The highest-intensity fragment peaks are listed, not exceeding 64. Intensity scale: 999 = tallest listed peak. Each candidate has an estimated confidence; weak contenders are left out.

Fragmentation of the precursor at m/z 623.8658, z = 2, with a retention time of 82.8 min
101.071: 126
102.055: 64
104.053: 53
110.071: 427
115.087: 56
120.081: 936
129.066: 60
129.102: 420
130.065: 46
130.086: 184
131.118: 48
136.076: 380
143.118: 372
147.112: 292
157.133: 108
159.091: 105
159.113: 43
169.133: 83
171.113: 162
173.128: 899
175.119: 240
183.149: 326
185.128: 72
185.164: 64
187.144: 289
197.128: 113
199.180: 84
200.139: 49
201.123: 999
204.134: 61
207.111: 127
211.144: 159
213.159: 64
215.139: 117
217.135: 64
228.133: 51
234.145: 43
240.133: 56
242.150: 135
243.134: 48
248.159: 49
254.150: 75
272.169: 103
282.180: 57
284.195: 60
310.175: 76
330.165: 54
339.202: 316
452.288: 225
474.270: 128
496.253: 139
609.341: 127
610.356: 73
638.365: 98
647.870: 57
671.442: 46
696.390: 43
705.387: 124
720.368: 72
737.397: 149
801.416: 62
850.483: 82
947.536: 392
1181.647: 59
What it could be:
#1 SLVPIQLWYK: 0.99
PTMs: none
Elemental formula: C62H95N13O14
Theoretical neutral mass: 1245.7121 Da
Precursor error: +3.9 ppm
Share of listed intensity explained: 49%
Cleavages seen: 8 of 9
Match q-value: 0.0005
Peak labels: 101.071 [immonium Q], 129.102 [y1-H2O], 130.086 [y1-NH3], 136.076 [immonium Y], 147.112 [y1], 159.091 [immonium W], 173.128 [a2], 201.123 [b2], 282.180 [b3-H2O], 310.175 [y2], 339.202 [PIQ internal], 452.288 [PIQL internal], 474.270 [y7 2+], 496.253 [y3], 609.341 [y4], 638.365 [PIQLW internal], 720.368 [y5-NH3], 737.397 [y5], 850.483 [y6], 947.536 [y7]

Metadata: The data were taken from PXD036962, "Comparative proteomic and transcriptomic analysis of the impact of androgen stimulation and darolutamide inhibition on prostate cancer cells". The sample originates from Homo sapiens. Experimental condition: strain: VCaP; material: prostate cancer cell line. Proteolytic enzyme: trypsin. Setup: Q Exactive Plus, HCD.